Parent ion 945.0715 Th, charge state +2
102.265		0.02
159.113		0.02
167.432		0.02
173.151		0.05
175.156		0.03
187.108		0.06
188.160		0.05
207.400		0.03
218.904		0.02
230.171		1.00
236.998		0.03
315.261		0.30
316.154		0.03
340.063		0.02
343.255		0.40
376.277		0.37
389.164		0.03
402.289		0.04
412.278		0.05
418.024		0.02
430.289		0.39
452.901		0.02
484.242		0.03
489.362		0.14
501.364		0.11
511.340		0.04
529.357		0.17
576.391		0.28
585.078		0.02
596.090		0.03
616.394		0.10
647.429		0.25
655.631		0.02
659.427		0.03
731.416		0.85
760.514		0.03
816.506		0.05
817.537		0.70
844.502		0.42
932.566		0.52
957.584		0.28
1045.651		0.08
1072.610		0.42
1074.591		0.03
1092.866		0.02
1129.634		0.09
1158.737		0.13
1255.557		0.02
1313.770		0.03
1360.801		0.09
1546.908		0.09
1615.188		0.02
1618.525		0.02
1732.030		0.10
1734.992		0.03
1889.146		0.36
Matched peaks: y1 +K(tmt) at 376.277, y2 +L at 489.362, y3 +S at 576.391, y4 +A at 647.429, y5 +I at 760.514, y6 +G at 817.537, y7 +N(deam) at 932.566, y8 +I at 1045.651, y9 +L at 1158.737, y11 +SD at 1360.801, y13 +SV at 1546.908, b1 +(tmt)-I at 343.255, b2 +S at 430.289, b3 +V at 529.357, b4 +S at 616.394, b5 +D at 731.416, b6 +L at 844.502, b7 +I at 957.584, b8 +N(deam) at 1072.610, b9 +G at 1129.634, b11 +IA at 1313.770, b2-H2O at 412.278, a1 at 315.261, a2 at 402.289, a3 at 501.364, a6 at 816.506, precursor at 1889.146, int SV-CO at 159.113, int SV at 187.108, int SDL at 316.154, intact tag at 230.171
Best hit: (tmt)-ISVSDLIN(deam)GIASLK(tmt)
Confidence: 99%
Modified residues: a TMT 6/10/11-plex tag on the N-terminus, deamidation on N8 and a TMT 6/10/11-plex tag on K14
Calculated monoisotopic mass: 1888.1287 Da
Backbone bonds with an ion: 13 of 13
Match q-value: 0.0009
Neutral mass: 1888.128 Da
Stretches of unproven order: none

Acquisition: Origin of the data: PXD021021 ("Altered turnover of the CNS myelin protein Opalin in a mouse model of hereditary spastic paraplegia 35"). The sample was obtained from Mus musculus. Sample conditions: material: brain myelin; mixed conditions: wild type and FA2H knockout at 6, 13 and 17 months. Digest: trypsin. Mass spectrometer used: LTQ Orbitrap Velos. Peaks come from MaxQuant's processed lists, in which most multiply charged fragments are given as 1+.